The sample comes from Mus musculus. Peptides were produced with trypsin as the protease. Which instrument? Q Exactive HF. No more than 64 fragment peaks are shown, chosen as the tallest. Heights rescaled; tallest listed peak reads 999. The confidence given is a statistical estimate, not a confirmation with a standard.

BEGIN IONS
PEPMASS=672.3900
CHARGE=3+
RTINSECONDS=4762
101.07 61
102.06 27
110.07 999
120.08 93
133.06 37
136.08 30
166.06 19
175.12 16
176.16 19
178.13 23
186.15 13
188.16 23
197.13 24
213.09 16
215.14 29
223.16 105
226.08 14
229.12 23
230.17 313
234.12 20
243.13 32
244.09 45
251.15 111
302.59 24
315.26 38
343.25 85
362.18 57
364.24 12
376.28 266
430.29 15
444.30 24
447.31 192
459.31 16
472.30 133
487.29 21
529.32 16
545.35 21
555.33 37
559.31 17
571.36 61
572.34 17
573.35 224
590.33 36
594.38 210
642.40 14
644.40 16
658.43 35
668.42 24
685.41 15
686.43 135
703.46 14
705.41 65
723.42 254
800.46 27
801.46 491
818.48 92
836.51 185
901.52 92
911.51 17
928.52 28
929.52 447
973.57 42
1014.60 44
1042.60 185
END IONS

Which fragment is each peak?
101.07 (imm Q), 102.06 (imm E), 110.07 (imm H), 120.08 (imm F), 197.13 (internal TI-H2O), 215.14 (internal TI), 223.16 (internal LH-CO), 229.12 (internal ID), 230.17 (cleaved tag), 243.13 (internal LE), 244.09 (internal DQ), 251.15 (internal LH), 315.26 (a1), 343.25 (b1), 364.24 (internal LHL), 376.28 (y1), 430.29 (y2-NH3), 444.30 (a2), 447.31 (y2), 472.30 (b2), 487.29 (y6++), 545.35 (a3), 555.33 (b3-H2O), 573.35 (b3), 590.33 (b8++), 594.38 (y3), 658.43 (a4), 668.42 (b4-H2O), 686.43 (b4), 705.41 (y4-H2O), 723.42 (y4), 801.46 (b5), 836.51 (y5), 901.52 (a6), 911.51 (b6-H2O), 929.52 (b6), 973.57 (y6), 1014.60 (a7), 1042.60 (b7)

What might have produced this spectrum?
1. [TMT6plex]-LETIDQLHLEFAK[TMT6plex] (99%)

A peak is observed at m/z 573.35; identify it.
Peak m/z 573.35 -> b3: the first 3 residues (LET), charge 1+.